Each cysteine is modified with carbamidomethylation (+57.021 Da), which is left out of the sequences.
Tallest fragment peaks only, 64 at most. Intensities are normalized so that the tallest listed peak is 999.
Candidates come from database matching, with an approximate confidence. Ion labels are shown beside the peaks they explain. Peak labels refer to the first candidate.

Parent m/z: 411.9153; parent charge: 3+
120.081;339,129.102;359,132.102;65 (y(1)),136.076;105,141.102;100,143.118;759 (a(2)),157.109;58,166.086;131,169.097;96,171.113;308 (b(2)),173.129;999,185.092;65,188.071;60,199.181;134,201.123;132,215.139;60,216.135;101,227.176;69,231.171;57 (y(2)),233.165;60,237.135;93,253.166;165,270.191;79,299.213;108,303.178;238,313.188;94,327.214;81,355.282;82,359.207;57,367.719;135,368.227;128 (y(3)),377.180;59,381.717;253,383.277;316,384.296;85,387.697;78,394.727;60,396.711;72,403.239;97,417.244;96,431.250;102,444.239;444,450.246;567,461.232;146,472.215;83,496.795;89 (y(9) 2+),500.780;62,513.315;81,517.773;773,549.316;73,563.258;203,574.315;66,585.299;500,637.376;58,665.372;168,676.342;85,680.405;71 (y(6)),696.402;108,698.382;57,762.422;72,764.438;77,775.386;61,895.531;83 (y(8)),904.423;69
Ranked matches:
- AVAPSKVNVHVL: high, 90%
Modified residues: none; Molecular formula: C56H96N16O15; Mass error: -0.0 ppm; Explained intensity: 15%; Source protein: Superkiller complex protein 3 (SKIC3, Q6PGP7); Position in protein: 729-740; Organism: Homo sapiens; Neutral mass: 1232.724 Da; Residues the ladder does not order: A1-V2, S5-K6, V7-V9

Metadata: The specimen is from Homo sapiens. Digestion protease: chymotrypsin. Recorded with HCD fragmentation (instrument: Orbitrap Eclipse).